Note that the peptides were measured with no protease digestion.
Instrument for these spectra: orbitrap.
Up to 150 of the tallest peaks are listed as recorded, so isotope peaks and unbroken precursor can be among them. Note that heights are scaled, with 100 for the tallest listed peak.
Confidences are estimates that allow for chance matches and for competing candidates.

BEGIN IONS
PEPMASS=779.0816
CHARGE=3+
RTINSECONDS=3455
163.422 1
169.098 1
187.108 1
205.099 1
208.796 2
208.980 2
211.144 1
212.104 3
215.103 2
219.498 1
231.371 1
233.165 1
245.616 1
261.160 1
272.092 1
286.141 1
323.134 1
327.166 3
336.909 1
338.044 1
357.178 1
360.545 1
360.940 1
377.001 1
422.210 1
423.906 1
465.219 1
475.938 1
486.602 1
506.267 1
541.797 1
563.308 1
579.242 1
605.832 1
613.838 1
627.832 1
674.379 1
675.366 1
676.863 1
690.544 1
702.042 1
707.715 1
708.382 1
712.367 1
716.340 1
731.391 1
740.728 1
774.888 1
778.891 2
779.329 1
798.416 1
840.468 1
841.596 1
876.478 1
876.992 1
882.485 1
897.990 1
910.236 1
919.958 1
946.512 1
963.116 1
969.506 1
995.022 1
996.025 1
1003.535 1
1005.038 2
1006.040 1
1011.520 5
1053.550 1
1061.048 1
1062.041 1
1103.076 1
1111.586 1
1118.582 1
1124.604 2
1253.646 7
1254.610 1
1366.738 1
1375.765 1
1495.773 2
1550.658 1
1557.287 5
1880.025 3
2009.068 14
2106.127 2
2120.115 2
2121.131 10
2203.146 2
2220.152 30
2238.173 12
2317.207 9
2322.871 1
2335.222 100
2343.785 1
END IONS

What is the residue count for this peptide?
It contains 21 residues.

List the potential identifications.
VDAAVQRAAELELEKKQEPNP
Estimated probability: 0.99

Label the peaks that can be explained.
- a2, 187.11
- y2-H2O, 212.10
- b2, 215.10
- b3, 286.14
- y3, 327.17
- b4, 357.18
- b10^2+, 506.27
- y9^2+, 541.80
- b13-NH3^2+, 675.37
- y19^3+, 707.72
- y6, 712.37
- y14^2+, 798.42
- y7, 840.47
- b16^2+, 876.48
- b9, 882.49
- y8, 969.51
- b18^2+, 1005.04
- b10, 1011.52
- b19^2+, 1053.55
- y20^2+, 1118.58
- b11, 1124.60
- b12, 1253.65
- b13, 1366.74
- b14, 1495.77
- b17, 1880.03
- b18, 2009.07
- b19, 2106.13
- y19, 2121.13
- b20-NH3, 2203.15
- b20, 2220.15
- p, 2335.22